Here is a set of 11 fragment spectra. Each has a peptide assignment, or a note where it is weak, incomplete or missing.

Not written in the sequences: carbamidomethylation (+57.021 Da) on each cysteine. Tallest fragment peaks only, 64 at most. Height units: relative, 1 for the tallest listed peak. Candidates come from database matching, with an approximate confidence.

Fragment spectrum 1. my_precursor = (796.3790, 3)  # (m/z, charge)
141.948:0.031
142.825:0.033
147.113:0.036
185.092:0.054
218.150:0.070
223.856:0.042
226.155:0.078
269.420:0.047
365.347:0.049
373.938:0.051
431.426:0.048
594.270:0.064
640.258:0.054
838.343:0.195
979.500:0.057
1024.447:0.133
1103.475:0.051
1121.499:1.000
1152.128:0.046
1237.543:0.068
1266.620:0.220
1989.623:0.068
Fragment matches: 147.113 y1 +K, 218.150 y2 +A, 594.270 y6, 838.343 y8 +DE, 1024.447 y10 +SV, 1121.499 y11 +P, 185.092 int PS, 226.155 int PK
Best candidate: LPKPTEGANATADPSVDESSSDAK (90%)
Calculated mass: 2386.1136 Da; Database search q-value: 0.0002; Measured neutral mass: 2386.115 Da

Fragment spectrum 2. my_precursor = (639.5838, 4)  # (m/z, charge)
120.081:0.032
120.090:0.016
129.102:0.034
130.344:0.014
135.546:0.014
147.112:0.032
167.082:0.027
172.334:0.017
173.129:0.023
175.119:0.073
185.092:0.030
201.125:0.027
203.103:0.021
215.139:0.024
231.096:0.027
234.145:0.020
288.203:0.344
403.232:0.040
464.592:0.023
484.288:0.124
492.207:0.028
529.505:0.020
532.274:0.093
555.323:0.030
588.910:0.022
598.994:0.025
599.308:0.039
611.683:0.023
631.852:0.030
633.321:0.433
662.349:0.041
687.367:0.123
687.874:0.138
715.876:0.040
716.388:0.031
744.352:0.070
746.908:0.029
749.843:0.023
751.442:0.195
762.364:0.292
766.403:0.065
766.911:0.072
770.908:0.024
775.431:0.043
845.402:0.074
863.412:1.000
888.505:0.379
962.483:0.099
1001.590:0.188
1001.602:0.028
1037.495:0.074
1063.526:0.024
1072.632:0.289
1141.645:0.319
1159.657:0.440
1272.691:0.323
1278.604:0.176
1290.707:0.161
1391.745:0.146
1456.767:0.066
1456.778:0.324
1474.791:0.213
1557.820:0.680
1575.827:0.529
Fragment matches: 175.119 y1 +R, 288.203 y2 +L, 403.232 y3 +D, 532.274 y4 +E, 633.321 y5 +T, 762.364 y6 +E, 863.412 y7 +T, 962.483 y8 +V, 1063.526 y9 +T, 484.288 b4, 555.323 b5 +A, 751.442 b7 +PV, 888.505 b8 +H, 1001.590 b9 +L, 1072.632 b10 +A, 1159.657 b11 +S, 1290.707 b12 +M, 1391.745 b13 +T, 464.592 b13^3, 746.908 b14^2 +T, 744.352 y6-H2O, 845.402 y7-H2O, 120.081 b2-NH3^2, 1141.645 b11-H2O, 1272.691 b12-H2O, 687.367 b13-H2O^2, 687.874 b13-NH3^2, 1474.791 b14-H2O, 1575.827 b15-H2O, 173.129 int TV-CO, 185.092 int TT-H2O, 201.125 int TV, 203.103 int TT, 231.096 int TE
Best candidate: RVLDAPVHLASMTTTVTETEDLR (99%)
Calculated mass: 2554.3061 Da; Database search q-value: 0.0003; Measured neutral mass: 2554.306 Da

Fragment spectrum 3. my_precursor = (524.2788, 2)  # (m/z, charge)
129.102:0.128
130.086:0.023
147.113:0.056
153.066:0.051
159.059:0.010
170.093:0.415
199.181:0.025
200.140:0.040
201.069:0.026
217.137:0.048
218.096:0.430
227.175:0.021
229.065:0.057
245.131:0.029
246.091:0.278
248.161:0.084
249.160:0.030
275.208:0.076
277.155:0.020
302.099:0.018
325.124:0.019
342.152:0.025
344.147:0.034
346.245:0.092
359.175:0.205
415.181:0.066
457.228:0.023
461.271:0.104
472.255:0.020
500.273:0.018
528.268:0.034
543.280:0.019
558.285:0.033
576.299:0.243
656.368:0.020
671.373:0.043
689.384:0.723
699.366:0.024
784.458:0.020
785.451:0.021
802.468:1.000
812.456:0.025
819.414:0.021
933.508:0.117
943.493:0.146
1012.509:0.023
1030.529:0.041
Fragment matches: 147.113 y1 +K, 275.208 y2 +K, 346.245 y3 +A, 461.271 y4 +D, 576.299 y5 +D, 689.384 y6 +L, 802.468 y7 +L, 933.508 y8 +M, 246.091 b2 +NM, 359.175 b3 +L, 472.255 b4 +L, 129.102 y1-H2O, 130.086 y1-NH3, 558.285 y5-H2O, 671.373 y6-H2O, 784.458 y7-H2O, 229.065 b2-NH3, 342.152 b3-NH3, 218.096 a2, 199.181 int LL-CO, 200.140 int AK, 217.137 int ML-CO, 227.175 int LL, 245.131 int ML, 302.099 int DDA, 344.147 int LDD, 415.181 int LDDA, 457.228 int LLDD
Best candidate: NMLLDDAKK (99%)
Calculated mass: 1046.5430 Da; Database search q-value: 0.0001; Measured neutral mass: 1046.543 Da

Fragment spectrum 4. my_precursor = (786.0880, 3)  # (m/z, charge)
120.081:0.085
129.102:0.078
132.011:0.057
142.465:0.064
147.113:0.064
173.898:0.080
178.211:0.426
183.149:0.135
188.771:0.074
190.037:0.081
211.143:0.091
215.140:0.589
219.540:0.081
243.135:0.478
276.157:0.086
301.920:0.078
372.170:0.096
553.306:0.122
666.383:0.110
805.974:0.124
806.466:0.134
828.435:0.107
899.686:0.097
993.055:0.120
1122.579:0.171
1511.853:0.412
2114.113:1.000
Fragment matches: 147.113 y1 +K, 276.157 y2 +E, 1511.853 y13, 805.974 y14^2 +V, 993.055 y17^2 +STW, 2114.113 y18 +E, 243.135 b2 +IE, 372.170 b3 +E, 129.102 y1-H2O, 215.140 a2
Best candidate: IEESTWVLQDGRNLLVNLEK (90%)
Calculated mass: 2355.2434 Da; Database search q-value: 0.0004; Measured neutral mass: 2355.242 Da

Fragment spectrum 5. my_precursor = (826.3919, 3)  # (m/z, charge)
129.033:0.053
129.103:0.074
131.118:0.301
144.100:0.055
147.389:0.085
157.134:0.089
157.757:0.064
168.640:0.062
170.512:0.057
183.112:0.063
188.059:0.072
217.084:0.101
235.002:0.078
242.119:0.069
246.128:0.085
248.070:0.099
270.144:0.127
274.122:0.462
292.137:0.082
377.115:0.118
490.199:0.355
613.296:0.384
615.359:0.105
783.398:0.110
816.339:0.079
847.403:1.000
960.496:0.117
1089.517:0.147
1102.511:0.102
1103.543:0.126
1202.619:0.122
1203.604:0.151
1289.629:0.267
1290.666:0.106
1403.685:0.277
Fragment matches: 613.296 y5, 847.403 y7 +PH, 960.496 y8 +L, 1089.517 y9 +E, 1202.619 y10 +L, 1289.629 y11 +S, 1403.685 y12 +N, 1102.511 y20^2, 274.122 b2 +LC, 490.199 b4 +SE, 129.103 y1-H2O, 246.128 a2, 217.084 int SE, 248.070 int CS, 377.115 int CSE
Best candidate: LCSEIEGGDINSLELPHHAEEK (90%)
Calculated mass: 2476.1540 Da; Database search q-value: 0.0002; Measured neutral mass: 2476.154 Da

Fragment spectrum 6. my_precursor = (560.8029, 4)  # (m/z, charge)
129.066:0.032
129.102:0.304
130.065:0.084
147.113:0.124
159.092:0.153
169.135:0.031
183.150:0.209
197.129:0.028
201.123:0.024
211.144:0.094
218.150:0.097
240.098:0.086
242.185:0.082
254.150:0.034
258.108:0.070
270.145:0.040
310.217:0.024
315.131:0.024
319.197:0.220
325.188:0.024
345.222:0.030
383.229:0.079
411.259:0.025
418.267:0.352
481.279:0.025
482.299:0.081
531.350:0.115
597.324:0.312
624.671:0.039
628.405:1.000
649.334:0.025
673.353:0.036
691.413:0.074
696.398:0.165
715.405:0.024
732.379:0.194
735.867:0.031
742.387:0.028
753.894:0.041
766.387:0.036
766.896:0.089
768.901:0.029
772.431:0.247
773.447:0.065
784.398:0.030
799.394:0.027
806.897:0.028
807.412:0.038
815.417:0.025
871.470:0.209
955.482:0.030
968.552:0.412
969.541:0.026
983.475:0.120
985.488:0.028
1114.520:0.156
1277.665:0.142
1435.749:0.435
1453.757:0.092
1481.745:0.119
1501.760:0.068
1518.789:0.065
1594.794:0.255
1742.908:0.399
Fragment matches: 147.113 y1 +K, 218.150 y2 +A, 319.197 y3 +T, 418.267 y4 +V, 531.350 y5 +I, 628.405 y6 +P, 673.353 y11^2, 766.387 y12^2 +W, 871.470 y14^2 +PL, 258.108 b2 +EQ, 1481.745 b11, 806.897 b12^2 +M, 129.102 y1-H2O, 201.123 y2-NH3, 240.098 b2-H2O, 481.279 b4-H2O, 691.413 b6-H2O, 1277.665 b10-H2O, 732.379 b11-H2O^2, 1594.794 b12-H2O, 1453.757 a11, 183.150 int PL-CO, 211.144 int PL, 242.185 int LK, 411.259 int PIVT, 482.299 int PIVTA, 159.092 immonium W
Best candidate: EQLKPLWDREWMPIVTAK (99%)
Calculated mass: 2239.1823 Da; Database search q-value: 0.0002; Measured neutral mass: 2239.182 Da

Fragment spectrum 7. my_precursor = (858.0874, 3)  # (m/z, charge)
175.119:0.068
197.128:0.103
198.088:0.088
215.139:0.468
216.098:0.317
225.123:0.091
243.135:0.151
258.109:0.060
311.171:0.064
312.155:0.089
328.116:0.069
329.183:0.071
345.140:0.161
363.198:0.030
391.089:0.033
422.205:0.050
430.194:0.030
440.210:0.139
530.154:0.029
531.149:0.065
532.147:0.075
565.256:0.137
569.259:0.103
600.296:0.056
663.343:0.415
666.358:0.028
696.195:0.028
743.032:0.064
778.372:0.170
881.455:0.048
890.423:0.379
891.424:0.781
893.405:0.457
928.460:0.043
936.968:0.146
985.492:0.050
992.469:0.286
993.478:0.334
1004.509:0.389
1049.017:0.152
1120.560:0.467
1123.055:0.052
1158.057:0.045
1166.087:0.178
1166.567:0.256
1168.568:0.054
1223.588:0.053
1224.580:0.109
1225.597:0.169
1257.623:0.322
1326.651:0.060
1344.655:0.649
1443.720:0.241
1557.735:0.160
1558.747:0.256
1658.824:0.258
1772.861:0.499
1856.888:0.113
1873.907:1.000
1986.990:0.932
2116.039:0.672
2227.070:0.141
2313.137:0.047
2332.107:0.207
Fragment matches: 175.119 y1 +R, 663.343 y7, 778.372 y8 +D, 893.405 y9 +D, 992.469 y10 +V, 1120.560 y11 +K, 1257.623 y12 +H, 1344.655 y13 +S, 1443.720 y14 +V, 1558.747 y15 +D, 936.968 y18^2 +TNV, 243.135 b2 +EL, 1326.651 y13-H2O, 1049.017 y20-H2O^2, 225.123 b2-H2O, 312.155 b3-H2O, 440.210 b4-H2O, 569.259 b5-H2O, 215.139 a2, 311.171 int LSQ-H2O, 329.183 int LSQ, 345.140 int SQE, 430.194 int TNVD, 993.478 y10+i
Best candidate: ELSQELTNVDVSHKVDDSSGSIGR (99%)
Calculated mass: 2571.2413 Da; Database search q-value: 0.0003; Measured neutral mass: 2571.240 Da

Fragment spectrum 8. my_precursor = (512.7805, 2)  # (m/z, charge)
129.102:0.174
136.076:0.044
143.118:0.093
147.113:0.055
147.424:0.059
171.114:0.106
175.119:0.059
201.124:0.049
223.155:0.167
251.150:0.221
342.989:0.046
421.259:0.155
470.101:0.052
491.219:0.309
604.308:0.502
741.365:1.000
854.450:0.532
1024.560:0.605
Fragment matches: 175.119 y1 +R, 491.219 y4 +SND, 604.308 y5 +I, 741.365 y6 +H, 854.450 y7 +L, 171.114 b2 +AV, 421.259 b4 +LH, 143.118 a2, 1024.560 precursor, 201.124 int IS, 223.155 int LH-CO, 251.150 int LH
Best candidate: AVLHISNDR (99%)
Calculated mass: 1023.5461 Da; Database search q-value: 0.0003; Measured neutral mass: 1023.546 Da

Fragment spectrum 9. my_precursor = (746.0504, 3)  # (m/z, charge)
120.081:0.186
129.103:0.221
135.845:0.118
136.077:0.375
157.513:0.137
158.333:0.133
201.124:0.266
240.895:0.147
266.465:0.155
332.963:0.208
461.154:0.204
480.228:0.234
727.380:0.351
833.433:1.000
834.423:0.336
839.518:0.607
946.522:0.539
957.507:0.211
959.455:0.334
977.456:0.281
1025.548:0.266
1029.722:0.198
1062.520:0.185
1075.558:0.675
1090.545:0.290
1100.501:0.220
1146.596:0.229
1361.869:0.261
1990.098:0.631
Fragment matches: 833.433 y7, 946.522 y8 +L, 1075.558 y9 +E, 1146.596 y10 +A, 727.380 b6, 977.456 b8 +YS, 1090.545 b9 +L, 129.103 y1-H2O, 120.081 b2-H2O^2, 959.455 b8-H2O, 480.228 b8-H2O^2, 201.124 int SL, 461.154 int SEED, 136.077 immonium Y
Best candidate: KQNIDQYSLAELSEEDLIK (90%)
Calculated mass: 2235.1271 Da; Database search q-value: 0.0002; Measured neutral mass: 2235.129 Da

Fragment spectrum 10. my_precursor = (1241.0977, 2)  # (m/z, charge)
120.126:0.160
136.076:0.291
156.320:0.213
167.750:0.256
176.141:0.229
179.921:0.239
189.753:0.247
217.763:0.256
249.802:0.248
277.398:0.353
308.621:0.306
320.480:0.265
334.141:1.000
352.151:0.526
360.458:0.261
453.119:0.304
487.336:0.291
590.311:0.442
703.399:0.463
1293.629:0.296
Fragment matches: 590.311 y5, 703.399 y6 +I, 352.151 b3 +STY, 334.141 b3-H2O, 136.076 immonium Y
Best candidate: STYLLDQEDEVDQEIISENIK (60%)
Measured neutral mass: 2480.181 Da

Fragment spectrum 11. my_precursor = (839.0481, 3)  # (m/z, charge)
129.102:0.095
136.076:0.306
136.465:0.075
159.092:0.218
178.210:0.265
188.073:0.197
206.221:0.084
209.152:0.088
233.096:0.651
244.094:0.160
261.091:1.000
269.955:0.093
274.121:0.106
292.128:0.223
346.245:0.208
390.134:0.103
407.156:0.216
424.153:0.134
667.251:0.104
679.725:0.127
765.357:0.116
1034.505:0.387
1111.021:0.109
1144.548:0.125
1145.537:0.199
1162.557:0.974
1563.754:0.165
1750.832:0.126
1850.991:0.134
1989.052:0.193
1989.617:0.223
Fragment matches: 346.245 y3 +AKK, 1034.505 y9, 1162.557 y10 +Q, 1563.754 y14, 261.091 b2 +ME, 424.153 b3 +Y, 667.251 b5 +QD, 129.102 y1-H2O, 1144.548 y10-H2O, 1145.537 y10-NH3, 233.096 a2, 244.094 int QD, 274.121 int WS, 292.128 int YQ, 407.156 int YQD, 136.076 immonium Y, 159.092 immonium W
Best candidate: MEYQDVWSSNIQDDSEEIAKK (90%)
Calculated mass: 2514.1220 Da; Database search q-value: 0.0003; Measured neutral mass: 2514.122 Da

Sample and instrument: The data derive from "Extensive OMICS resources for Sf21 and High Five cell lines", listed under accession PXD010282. Species in the dataset: Spodoptera frugiperda and Trichoplusia ni. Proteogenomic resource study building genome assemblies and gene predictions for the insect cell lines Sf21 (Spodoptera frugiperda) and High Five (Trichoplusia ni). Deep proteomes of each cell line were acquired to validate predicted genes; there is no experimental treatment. Enzymatic digestion was performed using trypsin. Charge deconvolution was applied to those fragments whose charge was readable.